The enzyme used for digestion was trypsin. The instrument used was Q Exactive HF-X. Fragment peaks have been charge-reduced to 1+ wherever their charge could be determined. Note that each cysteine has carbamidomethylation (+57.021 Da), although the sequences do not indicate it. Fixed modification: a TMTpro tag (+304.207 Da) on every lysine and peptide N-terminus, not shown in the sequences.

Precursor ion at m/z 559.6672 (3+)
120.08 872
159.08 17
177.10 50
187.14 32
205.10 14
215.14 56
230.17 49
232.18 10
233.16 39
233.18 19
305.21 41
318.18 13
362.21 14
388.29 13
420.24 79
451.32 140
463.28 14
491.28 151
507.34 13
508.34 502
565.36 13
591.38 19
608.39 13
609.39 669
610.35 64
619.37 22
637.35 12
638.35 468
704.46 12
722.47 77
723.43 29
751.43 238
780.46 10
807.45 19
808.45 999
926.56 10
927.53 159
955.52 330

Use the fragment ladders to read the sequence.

Precursor: m/z 559.6672; charge: 3+; neutral mass: 1675.980 Da.

The y series goes from the C-terminus, and its starting value is water plus a proton (19.018):
y1 451.32: +432.30 = K(+304.21)
y2 508.34: +57.02 = G
y3 609.39: +101.05 = T
y4 722.47: +113.08 = L/I
y6 926.56: +204.09 = a gap (could be F + G, in either order)
Step from the final y ion to the whole peptide (MH+): 750.43 = residues left unassigned

b ladder (N-terminus first), start = proton (1.007):
b1 420.24: +419.23 = D with the terminal +304.21
b2 491.28: +71.04 = A
b3 638.35: +147.07 = F
b4 751.43: +113.08 = L/I
b5 808.45: +57.02 = G
b6 955.52: +147.07 = F

The spectrum is assigned to DAFLGFITGK, calculated mass 1675.979 Da. Telling L from I takes more than these masses.

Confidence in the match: 99%
Interpreted peaks: y(1) +K 451.32, y(2) +G 508.34, y(3) +T 609.39, y(4) +I 722.47, y(6) +GF 926.56, b(1) +D 420.24, b(2) +A 491.28, b(3) +F 638.35, b(4) +L 751.43, b(5) +G 808.45, b(6) +F 955.52, y(3)-H2O 591.38, y(4)-H2O 704.46, a(2) 463.28, a(3) 610.35, a(4) 723.43, a(5) 780.46, a(6) 927.53, internal TG 159.08, internal GF-CO 177.10, internal IT-CO 187.14, internal GF 205.10, internal IT 215.14, internal FLG 318.18, internal FIT 362.21, immonium F 120.08, intact tag 305.21